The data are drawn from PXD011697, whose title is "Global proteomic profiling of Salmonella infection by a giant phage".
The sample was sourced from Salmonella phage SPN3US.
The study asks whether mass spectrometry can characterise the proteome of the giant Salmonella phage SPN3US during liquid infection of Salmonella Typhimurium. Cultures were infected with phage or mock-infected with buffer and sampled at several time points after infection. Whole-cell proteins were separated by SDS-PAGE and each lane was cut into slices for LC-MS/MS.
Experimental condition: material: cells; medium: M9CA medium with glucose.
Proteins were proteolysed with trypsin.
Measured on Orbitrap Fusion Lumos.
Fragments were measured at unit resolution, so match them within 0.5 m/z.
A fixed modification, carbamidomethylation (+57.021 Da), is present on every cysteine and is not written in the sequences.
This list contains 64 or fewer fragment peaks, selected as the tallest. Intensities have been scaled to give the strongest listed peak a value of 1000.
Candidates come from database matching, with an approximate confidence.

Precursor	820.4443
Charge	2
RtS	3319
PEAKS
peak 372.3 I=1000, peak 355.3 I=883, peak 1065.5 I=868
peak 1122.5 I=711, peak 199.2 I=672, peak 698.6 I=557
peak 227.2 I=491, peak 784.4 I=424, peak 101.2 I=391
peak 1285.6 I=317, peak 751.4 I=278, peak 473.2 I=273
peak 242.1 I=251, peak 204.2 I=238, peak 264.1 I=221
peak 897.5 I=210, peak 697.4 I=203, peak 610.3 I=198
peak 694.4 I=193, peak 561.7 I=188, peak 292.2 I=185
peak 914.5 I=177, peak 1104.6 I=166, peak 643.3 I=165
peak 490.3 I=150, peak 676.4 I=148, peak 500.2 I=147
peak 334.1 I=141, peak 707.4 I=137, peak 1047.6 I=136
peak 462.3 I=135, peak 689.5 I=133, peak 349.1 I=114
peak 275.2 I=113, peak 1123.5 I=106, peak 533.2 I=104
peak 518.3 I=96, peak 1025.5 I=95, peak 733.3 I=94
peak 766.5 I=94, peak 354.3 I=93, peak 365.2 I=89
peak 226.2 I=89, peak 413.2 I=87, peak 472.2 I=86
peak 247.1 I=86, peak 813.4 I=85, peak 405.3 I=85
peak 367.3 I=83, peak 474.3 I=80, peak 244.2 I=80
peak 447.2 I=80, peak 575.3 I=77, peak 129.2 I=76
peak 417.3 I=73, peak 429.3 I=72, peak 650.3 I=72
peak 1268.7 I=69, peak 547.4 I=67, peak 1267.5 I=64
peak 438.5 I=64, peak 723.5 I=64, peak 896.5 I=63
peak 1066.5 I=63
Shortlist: {"LLQYGPALSSHTPAGK": "99%"}
Modified residues: none; Monoisotopic mass: 1638.8730 Da; Explained intensity: 65%; Backbone bonds with an ion: 12 of 15; Order not shown by the fragments: P6-A7, G15-K16
Peak assignments:
129.2 → y1-H2O
199.2 → a2
204.2 → y2
227.2 → b2
275.2 → y3
354.3 → y4-H2O
355.3 → b3
372.3 → y4
473.2 → y5
474.3 → y5 isotope
490.3 → a4
500.2 → b4-H2O
518.3 → b4
533.2 → y11 2+
547.4 → a5
561.7 → y12 2+
575.3 → b5
610.3 → y6
643.3 → y13 2+
697.4 → y7
707.4 → y14 2+
784.4 → y8
897.5 → y9
1047.6 → y11-H2O
1065.5 → y11
1066.5 → y11 isotope
1104.6 → y12-H2O
1122.5 → y12
1123.5 → y12 isotope
1267.5 → y13-H2O
1285.6 → y13